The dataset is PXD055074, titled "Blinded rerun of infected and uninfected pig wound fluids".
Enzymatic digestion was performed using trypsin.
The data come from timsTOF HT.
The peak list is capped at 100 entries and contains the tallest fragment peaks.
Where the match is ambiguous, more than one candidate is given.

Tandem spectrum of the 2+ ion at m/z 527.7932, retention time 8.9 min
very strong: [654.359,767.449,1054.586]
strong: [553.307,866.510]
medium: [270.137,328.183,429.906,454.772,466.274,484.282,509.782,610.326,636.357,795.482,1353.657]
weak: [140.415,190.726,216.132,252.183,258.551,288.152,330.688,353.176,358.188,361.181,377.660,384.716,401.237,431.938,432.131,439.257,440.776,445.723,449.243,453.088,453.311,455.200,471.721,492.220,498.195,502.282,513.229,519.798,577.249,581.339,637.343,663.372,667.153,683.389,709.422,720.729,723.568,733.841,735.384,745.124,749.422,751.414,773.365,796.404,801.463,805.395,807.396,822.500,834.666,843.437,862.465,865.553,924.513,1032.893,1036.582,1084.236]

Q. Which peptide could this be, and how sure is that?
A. {"STVLTSKYR": "99%"}

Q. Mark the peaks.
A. 654.359 = y5, 767.449 = y6, 1054.586 = prec, 866.510 = y7, 553.307 = y4, 636.357 = y5-H2O, 466.274 = y3, 484.282 = y8^2, 288.152 = b3, 862.465 = b8-H2O, 216.132 = int. SK, 749.422 = y6-H2O, 502.282 = b5, 637.343 = y5-NH3, 449.243 = y3-NH3, 401.237 = b4

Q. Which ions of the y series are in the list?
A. y3, y4, y5, y6, y7 and y8.

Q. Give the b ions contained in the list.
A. b3, b4 and b5.

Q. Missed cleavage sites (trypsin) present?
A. Missed cleavage count: 1; located after K7.